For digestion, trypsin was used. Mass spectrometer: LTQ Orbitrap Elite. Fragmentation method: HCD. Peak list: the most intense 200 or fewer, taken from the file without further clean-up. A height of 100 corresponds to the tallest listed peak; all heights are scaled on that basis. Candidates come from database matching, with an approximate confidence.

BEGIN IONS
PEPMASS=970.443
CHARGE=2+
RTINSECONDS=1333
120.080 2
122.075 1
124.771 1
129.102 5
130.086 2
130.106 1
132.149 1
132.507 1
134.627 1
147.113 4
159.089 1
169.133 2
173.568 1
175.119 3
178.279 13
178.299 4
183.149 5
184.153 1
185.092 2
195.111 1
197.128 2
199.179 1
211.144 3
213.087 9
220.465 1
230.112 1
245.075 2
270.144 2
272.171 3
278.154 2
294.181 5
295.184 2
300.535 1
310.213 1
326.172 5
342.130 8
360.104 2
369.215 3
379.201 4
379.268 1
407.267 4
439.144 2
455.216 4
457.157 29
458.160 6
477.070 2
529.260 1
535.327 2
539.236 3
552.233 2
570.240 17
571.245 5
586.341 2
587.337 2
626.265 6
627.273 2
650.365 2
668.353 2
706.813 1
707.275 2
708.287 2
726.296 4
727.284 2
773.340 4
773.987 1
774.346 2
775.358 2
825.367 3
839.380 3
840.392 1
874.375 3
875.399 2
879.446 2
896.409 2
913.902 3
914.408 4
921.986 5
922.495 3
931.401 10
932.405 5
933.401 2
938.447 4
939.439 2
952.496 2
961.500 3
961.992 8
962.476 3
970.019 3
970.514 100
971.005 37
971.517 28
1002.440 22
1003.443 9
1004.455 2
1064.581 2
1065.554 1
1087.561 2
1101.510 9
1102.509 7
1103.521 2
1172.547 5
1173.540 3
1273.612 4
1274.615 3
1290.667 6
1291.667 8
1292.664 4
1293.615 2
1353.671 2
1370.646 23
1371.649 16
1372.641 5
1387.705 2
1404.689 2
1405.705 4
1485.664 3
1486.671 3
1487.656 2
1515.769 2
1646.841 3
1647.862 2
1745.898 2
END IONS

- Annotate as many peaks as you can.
  120.080: imm(F), 129.102: y1-18, 130.086: y1-17, 130.106: y1-18 13C, 147.113: y1, 183.149: a2, 184.153: a2 13C, 185.092: internal-PD-28, 211.144: b2, 213.087: internal-PD, 230.112: internal-AGT, 245.075: internal-DE, 270.144: internal-PTA, 278.154: y2, 326.172: b3, 342.130: internal-PDE, 360.104: internal-DED, 369.215: internal-PTAV, 379.201: y3, 455.216: b4, 457.157: internal-PDED, 458.160: internal-PDED 13C, 539.236: y4, 552.233: b5-18, 570.240: b5, 571.245: b5 13C, 626.265: y5, 627.273: y5 13C, 773.340: y6, 774.346: y6 13C, 839.380: b8, 874.375: y7, 913.902: y17^2+, 914.408: y17^2+ 13C, 931.401: y8, 932.405: y8 13C, 933.401: y8 13C2, 938.447: b9, 1002.440: y9, 1003.443: y9 13C, 1004.455: y9 13C2, 1101.510: y10, 1102.509: y10 13C, 1103.521: y10 13C2, 1172.547: y11, 1173.540: y11 13C, 1370.646: y13, 1371.649: y13 13C, 1485.664: y14, 1486.671: y14 13C

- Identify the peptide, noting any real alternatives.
  LPDEDPTAVAGTFSC(cam)TMK
P(correct): 0.99

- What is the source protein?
  Coatomer subunit gamma-2 (Copg2, Q9QXK3), residues 709 to 726.

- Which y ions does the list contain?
  y1, y2, y3, y4, y5, y6, y7, y8, y9, y10, y11, y13, y14 and y17.